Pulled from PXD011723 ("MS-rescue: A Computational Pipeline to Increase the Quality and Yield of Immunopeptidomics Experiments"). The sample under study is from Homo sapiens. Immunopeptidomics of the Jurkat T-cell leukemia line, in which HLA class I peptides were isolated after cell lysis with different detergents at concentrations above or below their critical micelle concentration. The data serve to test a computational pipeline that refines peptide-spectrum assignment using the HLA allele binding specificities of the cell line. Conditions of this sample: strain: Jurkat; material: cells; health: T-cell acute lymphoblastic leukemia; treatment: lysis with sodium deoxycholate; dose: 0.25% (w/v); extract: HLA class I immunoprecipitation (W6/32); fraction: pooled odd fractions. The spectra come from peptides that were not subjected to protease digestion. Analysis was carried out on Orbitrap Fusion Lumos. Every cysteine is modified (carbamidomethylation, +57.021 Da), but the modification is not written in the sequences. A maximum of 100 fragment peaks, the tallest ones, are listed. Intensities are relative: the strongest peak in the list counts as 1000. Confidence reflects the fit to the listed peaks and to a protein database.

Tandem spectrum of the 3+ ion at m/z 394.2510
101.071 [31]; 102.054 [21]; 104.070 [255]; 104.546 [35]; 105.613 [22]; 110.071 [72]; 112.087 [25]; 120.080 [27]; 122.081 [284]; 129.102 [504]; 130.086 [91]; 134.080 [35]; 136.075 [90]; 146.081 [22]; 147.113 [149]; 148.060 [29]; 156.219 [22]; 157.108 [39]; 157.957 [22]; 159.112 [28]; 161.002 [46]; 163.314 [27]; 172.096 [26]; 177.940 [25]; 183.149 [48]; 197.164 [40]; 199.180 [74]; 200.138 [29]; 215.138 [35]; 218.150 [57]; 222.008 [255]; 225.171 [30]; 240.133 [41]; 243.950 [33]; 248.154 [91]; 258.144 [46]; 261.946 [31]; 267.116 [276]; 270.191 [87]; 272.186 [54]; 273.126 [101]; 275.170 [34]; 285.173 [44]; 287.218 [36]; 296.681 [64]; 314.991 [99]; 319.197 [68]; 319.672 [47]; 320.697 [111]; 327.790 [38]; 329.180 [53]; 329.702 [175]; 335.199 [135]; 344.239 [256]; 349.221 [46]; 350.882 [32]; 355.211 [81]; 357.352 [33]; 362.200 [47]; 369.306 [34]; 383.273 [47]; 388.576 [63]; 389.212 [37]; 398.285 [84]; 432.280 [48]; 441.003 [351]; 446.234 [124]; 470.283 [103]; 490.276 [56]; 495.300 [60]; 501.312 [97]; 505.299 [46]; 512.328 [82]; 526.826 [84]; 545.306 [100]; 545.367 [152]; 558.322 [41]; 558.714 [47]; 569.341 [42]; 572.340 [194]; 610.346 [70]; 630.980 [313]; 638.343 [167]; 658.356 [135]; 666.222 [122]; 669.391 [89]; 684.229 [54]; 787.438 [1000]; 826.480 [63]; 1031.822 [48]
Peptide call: KLLEKHITAK (0.90)
Modified residues: none | Mass error: -2.3 ppm | Intensity explained: 17% | From protein: Inositol 1,4,5-trisphosphate-gated calcium channel ITPR2 (ITPR2, Q14571) | Location: 604-613 | Protein's organism: Homo sapiens | Observed mass: 1179.731 Da | Order not fixed by the main ion series: none
Fragment annotation:
m/z 147.11: y1 +K
m/z 218.15: y2 +A
m/z 319.20: y3 +T
m/z 432.28: y4 +I
m/z 569.34: y5 +H
m/z 285.17: y5(2+)
m/z 349.22: y6(2+) +K
m/z 826.48: y7 +E
m/z 470.28: y8(2+) +L
m/z 526.83: y9(2+) +L
m/z 129.10: y1-H2O
m/z 130.09: y1-NH3
m/z 200.14: y2-H2O
m/z 388.58: prec-NH3(3+)
m/z 102.05: immonium E
m/z 110.07: immonium H